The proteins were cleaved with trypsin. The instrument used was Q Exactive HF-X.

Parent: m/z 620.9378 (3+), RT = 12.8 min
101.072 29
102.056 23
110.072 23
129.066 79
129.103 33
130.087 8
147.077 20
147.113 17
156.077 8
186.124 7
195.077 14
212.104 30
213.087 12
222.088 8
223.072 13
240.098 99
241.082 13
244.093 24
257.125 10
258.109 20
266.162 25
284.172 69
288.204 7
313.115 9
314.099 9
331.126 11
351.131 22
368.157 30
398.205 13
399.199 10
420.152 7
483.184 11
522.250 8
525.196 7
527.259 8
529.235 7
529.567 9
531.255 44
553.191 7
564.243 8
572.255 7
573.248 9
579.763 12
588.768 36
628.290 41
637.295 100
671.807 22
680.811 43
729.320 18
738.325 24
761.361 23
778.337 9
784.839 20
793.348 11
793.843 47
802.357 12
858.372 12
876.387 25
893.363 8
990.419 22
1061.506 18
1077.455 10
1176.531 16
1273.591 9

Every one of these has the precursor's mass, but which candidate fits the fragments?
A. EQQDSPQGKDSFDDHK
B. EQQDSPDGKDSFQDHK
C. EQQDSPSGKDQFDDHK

Answer: B, EQQDSPDGKDSFQDHK.

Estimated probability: 99%
Fragment assignments: 147.113 (y1), 284.172 (y2), 399.199 (y3), 527.259 (y4), 761.361 (y6), 876.387 (y7), 1061.506 (y9), 531.255 (y9++), 1176.531 (y10), 588.768 (y10++), 1273.591 (y11), 637.295 (y11++), 680.811 (y12++), 738.325 (y13++), 802.357 (y14++), 258.109 (b2), 129.103 (y1-H2O), 130.087 (y1-NH3), 266.162 (y2-H2O), 858.372 (y7-H2O), 522.250 (y9-H2O++), 579.763 (y10-H2O++), 628.290 (y11-H2O++), 671.807 (y12-H2O++), 729.320 (y13-H2O++), 793.348 (y14-H2O++), 793.843 (y14-NH3++), 240.098 (b2-H2O), 241.082 (b2-NH3), 368.157 (b3-H2O), 483.184 (b4-H2O), 102.056 (a1), 186.124 (internal GK), 213.087 (internal PD), 244.093 (internal QD), 257.125 (internal QQ), 313.115 (internal QDS-H2O), 331.126 (internal QDS), 398.205 (internal PDGK), 101.072 (immonium Q), 110.072 (immonium H)